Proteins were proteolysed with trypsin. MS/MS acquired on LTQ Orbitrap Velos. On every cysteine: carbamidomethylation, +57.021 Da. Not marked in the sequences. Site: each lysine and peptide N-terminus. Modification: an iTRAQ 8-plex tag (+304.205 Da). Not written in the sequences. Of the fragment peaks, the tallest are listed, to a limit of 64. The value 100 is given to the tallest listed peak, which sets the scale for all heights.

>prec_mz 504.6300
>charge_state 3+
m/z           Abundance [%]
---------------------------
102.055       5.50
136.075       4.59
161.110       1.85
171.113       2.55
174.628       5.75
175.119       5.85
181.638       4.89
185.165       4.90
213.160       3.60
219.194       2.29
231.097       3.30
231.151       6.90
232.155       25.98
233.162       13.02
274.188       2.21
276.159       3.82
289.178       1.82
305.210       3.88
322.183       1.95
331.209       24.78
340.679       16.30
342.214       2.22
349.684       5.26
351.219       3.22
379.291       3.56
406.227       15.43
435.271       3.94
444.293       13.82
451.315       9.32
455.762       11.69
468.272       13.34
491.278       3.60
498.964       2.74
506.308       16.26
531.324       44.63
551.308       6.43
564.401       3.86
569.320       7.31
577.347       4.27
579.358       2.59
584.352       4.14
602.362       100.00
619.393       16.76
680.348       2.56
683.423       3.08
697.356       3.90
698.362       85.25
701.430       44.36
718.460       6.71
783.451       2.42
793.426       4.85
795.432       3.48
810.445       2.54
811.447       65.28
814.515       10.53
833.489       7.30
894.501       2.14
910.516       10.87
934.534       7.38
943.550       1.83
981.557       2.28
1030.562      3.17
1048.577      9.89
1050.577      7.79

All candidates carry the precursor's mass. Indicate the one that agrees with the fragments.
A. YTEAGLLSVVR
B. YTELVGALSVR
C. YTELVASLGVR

Answer: C
For the b and y ions, the match counts are 7 for A, 12 for B and 16 for C.

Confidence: very high, 99%
Assignments: Imm-E 102.06, Imm-Y 136.08, VA internal 171.11, y1 175.12, LV-CO internal 185.17, LV internal 213.16, TE internal 231.10, y2 274.19, tag ion 305.21, y3 331.21, y7-H2O++ 342.21, y7++ 351.22, y4 444.29, b1 468.27, y5 531.32, b2-H2O 551.31, b2 569.32, y6-H2O 584.35, y6 602.36, b3-H2O 680.35, y7-H2O 683.42, b3 698.36, y7 701.43, a4 783.45, b4 811.45, y8 814.52, b5 910.52, y9 943.55, b6 981.56, b7-H2O 1050.58